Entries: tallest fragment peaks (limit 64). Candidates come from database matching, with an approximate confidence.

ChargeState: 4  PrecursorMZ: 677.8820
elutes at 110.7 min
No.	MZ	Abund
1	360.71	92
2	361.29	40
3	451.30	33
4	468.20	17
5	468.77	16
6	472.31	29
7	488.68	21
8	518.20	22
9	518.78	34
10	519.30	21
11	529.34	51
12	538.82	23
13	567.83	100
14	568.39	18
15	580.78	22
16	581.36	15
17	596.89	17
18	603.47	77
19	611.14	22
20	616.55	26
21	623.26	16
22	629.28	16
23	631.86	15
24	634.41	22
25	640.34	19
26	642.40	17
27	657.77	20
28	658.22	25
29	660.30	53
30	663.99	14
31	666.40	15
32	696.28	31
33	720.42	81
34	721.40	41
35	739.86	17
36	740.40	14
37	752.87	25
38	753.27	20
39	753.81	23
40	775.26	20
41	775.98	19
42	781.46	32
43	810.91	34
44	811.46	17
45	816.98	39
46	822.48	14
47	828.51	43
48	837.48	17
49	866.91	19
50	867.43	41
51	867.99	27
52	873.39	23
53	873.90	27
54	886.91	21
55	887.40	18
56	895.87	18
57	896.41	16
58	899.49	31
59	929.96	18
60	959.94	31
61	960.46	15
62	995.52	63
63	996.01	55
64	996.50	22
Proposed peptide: (+304.21)-FADALLTGVDAVAALGGAAPGDK(+304.21) (fairly confident)
Modified residues: a TMTpro tag on the N-terminus and a TMTpro tag on K23
Explained intensity: 22%
Protein: Phosphoenolpyruvate-dihydroxyacetone phosphotransferase, ADP-binding subunit DhaL (KY5_0812, A0A291Q251)
Residues: 105-127
Species: Streptomyces formicae
Specificity: one end was not made by the enzyme
Residues whose order the peaks leave open: F1-L5, T7-V12, G16-A18, G21-D22
Peaks accounted for: {"y1 +K(+304.21)": 451.30, "y3 +GD": 623.26, "y4 +P": 720.42, "y11^2": 616.55, "y17^2": 887.40, "b5": 822.48, "b13^2": 775.26, "b14^2 +A": 810.91, "b15^2 +L": 867.43, "b18^2 +GGA": 959.94, "b19^2 +A": 995.52, "y4 M+1": 721.40}

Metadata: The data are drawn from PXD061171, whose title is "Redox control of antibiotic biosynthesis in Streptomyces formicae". Species sampled: Streptomyces formicae. Conditions of this sample: material: whole-cell biomass; medium: SFM agar; time: 5 days growth. The proteins had been digested by trypsin. Peptides were fragmented with CID and the spectra were recorded on Orbitrap Eclipse. Fragment masses are of low resolution, good to about 0.5 m/z.